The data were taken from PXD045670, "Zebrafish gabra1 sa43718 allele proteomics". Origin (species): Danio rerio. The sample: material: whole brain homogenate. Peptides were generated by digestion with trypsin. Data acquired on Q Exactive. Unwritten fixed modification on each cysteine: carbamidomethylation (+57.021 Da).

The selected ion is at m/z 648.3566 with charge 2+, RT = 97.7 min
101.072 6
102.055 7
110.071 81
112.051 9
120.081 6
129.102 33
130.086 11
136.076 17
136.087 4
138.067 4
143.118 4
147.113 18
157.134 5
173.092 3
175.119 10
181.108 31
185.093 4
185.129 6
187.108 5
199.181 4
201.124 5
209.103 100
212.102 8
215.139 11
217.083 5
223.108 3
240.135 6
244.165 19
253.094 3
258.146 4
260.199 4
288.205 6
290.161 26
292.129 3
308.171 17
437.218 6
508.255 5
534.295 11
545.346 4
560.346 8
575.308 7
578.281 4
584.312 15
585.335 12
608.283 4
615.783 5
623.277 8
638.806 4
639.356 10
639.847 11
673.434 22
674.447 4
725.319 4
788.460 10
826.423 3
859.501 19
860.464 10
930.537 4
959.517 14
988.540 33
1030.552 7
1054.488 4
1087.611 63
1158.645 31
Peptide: HAVEADISGLRK 99%
Theoretical neutral mass: 1294.6993 Da | Matched intensity: 69% | Order taken from the database: S8-R11
Fragment matches:
102.055 → immonium E
110.071 → immonium H
129.102 → y1-H2O
130.086 → y1-NH3
147.113 → y1
181.108 → a2
201.124 → int IS
209.103 → b2
240.135 → int ISG-H2O
258.146 → int ISG
290.161 → b3-H2O
308.171 → b3
437.218 → b4
508.255 → b5
560.346 → y5
575.308 → b11 2+
623.277 → b6
639.356 → parent-H2O 2+
639.847 → parent-NH3 2+
673.434 → y6
788.460 → y7
859.501 → y8
988.540 → y9
1087.611 → y10
1158.645 → y11